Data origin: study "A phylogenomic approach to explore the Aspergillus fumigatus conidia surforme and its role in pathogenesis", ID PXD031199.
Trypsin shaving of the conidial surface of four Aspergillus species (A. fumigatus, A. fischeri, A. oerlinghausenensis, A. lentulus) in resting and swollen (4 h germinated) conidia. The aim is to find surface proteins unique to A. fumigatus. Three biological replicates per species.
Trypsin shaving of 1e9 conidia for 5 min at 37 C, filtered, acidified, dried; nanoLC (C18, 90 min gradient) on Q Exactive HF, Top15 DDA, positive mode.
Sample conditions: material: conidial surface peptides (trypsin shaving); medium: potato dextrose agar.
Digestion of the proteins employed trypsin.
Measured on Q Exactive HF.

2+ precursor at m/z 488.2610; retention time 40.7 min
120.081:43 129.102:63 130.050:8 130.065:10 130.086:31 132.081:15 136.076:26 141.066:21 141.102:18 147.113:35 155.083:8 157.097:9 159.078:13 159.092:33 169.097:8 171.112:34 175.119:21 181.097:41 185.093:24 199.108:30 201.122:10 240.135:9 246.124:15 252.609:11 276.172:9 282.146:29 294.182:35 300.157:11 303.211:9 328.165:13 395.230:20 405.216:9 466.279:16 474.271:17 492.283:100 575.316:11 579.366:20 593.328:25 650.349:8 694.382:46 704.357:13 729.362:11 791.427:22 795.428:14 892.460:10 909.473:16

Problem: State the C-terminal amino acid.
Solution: Lysine, K.

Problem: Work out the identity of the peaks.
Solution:
* 147.113 = y1
* 294.182 = y2
* 395.230 = y3
* 492.283 = y4
* 593.328 = y5
* 694.382 = y6
* 791.427 = y7
* 185.093 = b2
* 282.146 = b3
* 129.102 = y1-H2O
* 130.086 = y1-NH3
* 276.172 = y2-H2O
* 474.271 = y4-H2O
* 575.316 = y5-H2O
* 157.097 = a2
* 141.102 = internal-AP-CO
* 169.097 = internal-AP
* 171.112 = internal-PT-CO
* 181.097 = internal-PT-H2O
* 199.108 = internal-PT
* 300.157 = internal-PTT
* 120.081 = Imm-F

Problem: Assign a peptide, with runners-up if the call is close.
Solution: (+42.01)-AAPTTPTFK (very strong)

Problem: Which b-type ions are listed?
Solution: b2 and b3.

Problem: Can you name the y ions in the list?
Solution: y1, y2, y3, y4, y5, y6 and y7.

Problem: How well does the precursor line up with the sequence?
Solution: The expected m/z is 488.2609, making the error +0.2 ppm.

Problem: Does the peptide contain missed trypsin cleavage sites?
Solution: Zero.